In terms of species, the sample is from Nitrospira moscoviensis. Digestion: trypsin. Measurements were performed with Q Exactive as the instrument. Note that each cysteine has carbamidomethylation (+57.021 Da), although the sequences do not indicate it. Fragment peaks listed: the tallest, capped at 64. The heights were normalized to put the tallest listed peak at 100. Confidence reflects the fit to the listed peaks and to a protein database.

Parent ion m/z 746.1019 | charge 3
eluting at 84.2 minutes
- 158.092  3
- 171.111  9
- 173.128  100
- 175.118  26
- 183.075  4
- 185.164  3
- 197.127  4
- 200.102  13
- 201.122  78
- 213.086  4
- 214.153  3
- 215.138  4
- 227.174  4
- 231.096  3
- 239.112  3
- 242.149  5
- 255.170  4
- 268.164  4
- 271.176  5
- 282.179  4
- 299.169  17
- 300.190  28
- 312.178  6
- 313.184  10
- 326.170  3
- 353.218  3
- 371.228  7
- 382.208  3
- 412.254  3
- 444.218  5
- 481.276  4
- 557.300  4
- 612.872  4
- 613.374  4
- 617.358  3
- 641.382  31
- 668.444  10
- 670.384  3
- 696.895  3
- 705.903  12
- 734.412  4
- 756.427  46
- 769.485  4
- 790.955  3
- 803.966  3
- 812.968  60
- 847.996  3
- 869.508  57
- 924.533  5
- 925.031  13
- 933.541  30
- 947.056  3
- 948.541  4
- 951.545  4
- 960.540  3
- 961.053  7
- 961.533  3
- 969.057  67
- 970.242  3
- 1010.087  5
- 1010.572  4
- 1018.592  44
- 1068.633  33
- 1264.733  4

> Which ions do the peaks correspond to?
y1 (175.12); y6 (668.44); y7 (769.49); y10 (1068.63); y11^2 (612.87); y12^2 (641.38); y13^2 (705.90); y14^2 (756.43); y15^2 (812.97); y16^2 (869.51); y17^2 (933.54); y18^2 (969.06); y19^2 (1018.59); b2 (201.12); b3 (300.19); b4 (371.23); b14^2 (734.41); y1-17 (158.09); y2-17 (271.18); y12-17 (1264.73); y13-18^2 (696.90); y15-18^2 (803.97); y17-18^2 (924.53); y17-17^2 (925.03); y18-17^2 (960.54); y19-17^2 (1010.09); b3-18 (282.18); b4-18 (353.22); b5-18 (481.28); a2 (173.13); internal-VA (171.11); internal-PV (197.13); internal-AQ (200.10); internal-TE-18 (213.09); internal-QL-28 (214.15); internal-LT (215.14); internal-LL (227.17); internal-TE (231.10); internal-QL (242.15); internal-PVA (268.16); internal-VAQ (299.17); internal-AQL (313.18); internal-IVAQ (412.25); internal-TEGR (444.22); y11^2+i (613.37)

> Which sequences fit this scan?
SIVAQLLTEGRPTTTPVAIIR, 99%

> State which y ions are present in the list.
y1, y6, y7, y10, y11, y12, y13, y14, y15, y16, y17, y18 and y19.

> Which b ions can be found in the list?
b2, b3, b4 and b14.

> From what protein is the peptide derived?
uroporphyrinogen-III C-methyltransferase (hemD, A0A0K2GBE6), residues 184 to 204.